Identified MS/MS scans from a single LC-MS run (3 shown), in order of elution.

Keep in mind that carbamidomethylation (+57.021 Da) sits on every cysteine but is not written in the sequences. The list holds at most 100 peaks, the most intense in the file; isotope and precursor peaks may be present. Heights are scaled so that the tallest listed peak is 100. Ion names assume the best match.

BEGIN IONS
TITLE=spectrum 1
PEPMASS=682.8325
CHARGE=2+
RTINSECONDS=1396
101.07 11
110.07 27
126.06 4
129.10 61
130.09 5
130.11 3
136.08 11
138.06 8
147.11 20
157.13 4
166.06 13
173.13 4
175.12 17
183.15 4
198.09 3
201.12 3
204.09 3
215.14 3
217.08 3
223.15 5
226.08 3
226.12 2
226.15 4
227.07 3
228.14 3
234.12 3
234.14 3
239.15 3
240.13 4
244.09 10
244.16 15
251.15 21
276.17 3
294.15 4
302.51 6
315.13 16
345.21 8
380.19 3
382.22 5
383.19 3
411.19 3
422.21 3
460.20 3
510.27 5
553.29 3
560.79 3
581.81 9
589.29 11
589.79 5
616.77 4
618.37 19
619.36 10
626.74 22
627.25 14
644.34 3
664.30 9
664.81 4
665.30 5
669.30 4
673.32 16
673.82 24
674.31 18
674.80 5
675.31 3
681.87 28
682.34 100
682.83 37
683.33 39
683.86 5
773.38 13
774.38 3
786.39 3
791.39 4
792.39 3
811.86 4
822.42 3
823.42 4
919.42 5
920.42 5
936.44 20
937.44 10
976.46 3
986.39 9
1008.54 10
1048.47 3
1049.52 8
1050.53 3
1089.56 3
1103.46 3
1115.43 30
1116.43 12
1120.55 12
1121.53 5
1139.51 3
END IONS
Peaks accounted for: 147.11 = y1 | 244.16 = y2 | 644.34 = y5 | 773.38 = y6 | 936.44 = y7 | 1049.52 = y8 | 1120.55 = y9 | 560.79 = y9^2+ | 244.09 = b2 | 315.13 = b3 | 129.10 = y1-H2O | 130.09 = y1-NH3 | 226.15 = y2-H2O | 919.42 = y7-NH3 | 226.08 = b2-H2O | 227.07 = b2-NH3 | 411.19 = b4-NH3 | 1103.46 = b9-NH3 | 101.07 = a1 | 673.32 = precursor-H2O^2+ | 673.82 = precursor-NH3^2+ | 136.08 = immonium Y | 130.11 = y1-H2O M+1 | 674.31 = precursor-NH3^2+ M+1 | 774.38 = y6 M+1 | 920.42 = y7-NH3 M+1 | 937.44 = y7 M+1 | 1050.53 = y8 M+1
Proposed peptide: QDALYEDREPK selected as M+1 99%
Cleavages seen: 7 of 10

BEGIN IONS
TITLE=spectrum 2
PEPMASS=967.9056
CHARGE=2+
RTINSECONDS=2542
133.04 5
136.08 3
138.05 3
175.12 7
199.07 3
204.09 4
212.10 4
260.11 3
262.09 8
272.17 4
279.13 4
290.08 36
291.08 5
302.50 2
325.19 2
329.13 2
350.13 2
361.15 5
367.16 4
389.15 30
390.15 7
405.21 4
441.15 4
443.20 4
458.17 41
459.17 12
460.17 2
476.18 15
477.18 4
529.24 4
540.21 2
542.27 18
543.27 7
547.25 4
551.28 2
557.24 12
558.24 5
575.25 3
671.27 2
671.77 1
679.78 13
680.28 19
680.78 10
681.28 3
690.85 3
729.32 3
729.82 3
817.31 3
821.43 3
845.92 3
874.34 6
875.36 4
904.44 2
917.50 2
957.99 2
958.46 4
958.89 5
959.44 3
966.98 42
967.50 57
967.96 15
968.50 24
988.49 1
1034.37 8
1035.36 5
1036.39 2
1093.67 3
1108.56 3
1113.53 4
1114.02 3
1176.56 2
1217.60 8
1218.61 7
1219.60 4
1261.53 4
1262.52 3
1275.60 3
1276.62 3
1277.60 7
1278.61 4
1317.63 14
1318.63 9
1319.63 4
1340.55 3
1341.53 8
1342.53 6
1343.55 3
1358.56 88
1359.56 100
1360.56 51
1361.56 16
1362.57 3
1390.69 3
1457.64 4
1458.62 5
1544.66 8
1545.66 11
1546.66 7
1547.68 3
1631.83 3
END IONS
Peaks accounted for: 175.12 = y1 | 405.21 = y3 | 542.27 = y4 | 817.31 = y6 | 874.34 = y7 | 1034.37 = y8 | 1358.56 = y11 | 679.78 = y11^2+ | 1457.64 = y12 | 729.32 = y12^2+ | 1544.66 = y13 | 290.08 = b2 | 389.15 = b3 | 476.18 = b4 | 575.25 = b5 | 1340.55 = y11-H2O | 1341.53 = y11-NH3 | 671.27 = y11-NH3^2+ | 458.17 = b4-H2O | 557.24 = b5-H2O | 133.04 = a1 | 262.09 = a2 | 361.15 = a3 | 547.25 = a5 | 212.10 = internal PN | 325.19 = internal PNL | 291.08 = b2 M+1 | 390.15 = b3 M+1 | 459.17 = b4-H2O M+1 | 460.17 = b4-H2O M+2 | 477.18 = b4 M+1 | 543.27 = y4 M+1 | 558.24 = b5-H2O M+1 | 671.77 = y11-NH3^2+ M+1 | 680.28 = y11^2+ M+1 | 680.78 = y11^2+ M+2 | 681.28 = y11^2+ M+3 | 729.82 = y12^2+ M+1 | 1035.36 = y8 M+1 | 1342.53 = y11-NH3 M+1 | 1359.56 = y11 M+1 | 1360.56 = y11 M+2 | 1361.56 = y11 M+3 | 1545.66 = y13 M+1 | 1546.66 = y13 M+2 | 1547.68 = y13 M+3
Proposed peptide: CEVSVPNLCGCDHTER selected as M+2 99%
Cleavages seen: 10 of 15; From protein: Protein kinase C (100116629, A0A7M7LQG2); Position in protein: 150-165

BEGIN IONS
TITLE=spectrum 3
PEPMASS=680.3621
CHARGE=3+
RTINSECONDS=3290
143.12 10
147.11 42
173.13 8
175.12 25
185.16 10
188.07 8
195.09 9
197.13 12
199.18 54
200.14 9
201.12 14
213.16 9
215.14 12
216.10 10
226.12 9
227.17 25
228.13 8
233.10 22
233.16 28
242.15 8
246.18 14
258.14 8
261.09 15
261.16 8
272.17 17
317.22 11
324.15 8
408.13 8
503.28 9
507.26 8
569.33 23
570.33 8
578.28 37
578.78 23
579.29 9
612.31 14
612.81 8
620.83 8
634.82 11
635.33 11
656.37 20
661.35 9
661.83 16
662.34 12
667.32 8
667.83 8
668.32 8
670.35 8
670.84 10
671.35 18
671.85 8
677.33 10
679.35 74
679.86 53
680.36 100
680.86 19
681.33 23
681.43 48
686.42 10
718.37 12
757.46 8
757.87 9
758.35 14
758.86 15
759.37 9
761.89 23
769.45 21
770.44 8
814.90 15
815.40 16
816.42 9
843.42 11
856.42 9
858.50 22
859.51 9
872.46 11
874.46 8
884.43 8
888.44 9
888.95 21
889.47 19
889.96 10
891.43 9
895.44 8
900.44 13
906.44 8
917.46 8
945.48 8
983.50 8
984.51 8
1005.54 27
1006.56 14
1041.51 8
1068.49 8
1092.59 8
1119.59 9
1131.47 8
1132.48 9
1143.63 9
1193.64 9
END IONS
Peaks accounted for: 147.11 = y1 | 246.18 = y2 | 569.33 = y5 | 656.37 = y6 | 769.45 = y7 | 888.95 = y16^2+ | 261.16 = b2 | 1041.51 = b9 | 578.28 = b10^2+ | 634.82 = b11^2+ | 233.16 = a2 | 258.14 = internal IGS | 324.15 = internal PPE | 570.33 = y5 M+1 | 578.78 = b10^2+ M+1
Proposed peptide: FIGSLRDDHNIISPPEVK selected as M+2 98%
Cleavages seen: 8 of 17

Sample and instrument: Sample species: Nasonia vitripennis. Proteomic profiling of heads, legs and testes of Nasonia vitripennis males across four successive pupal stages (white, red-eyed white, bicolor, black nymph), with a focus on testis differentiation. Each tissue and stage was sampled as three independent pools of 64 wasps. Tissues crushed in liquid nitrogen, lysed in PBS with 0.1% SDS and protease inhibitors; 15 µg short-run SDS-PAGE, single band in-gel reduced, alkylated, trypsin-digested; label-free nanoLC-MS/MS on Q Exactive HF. Proteins were subjected to digestion with trypsin. The experiment used Q Exactive HF as its mass spectrometer.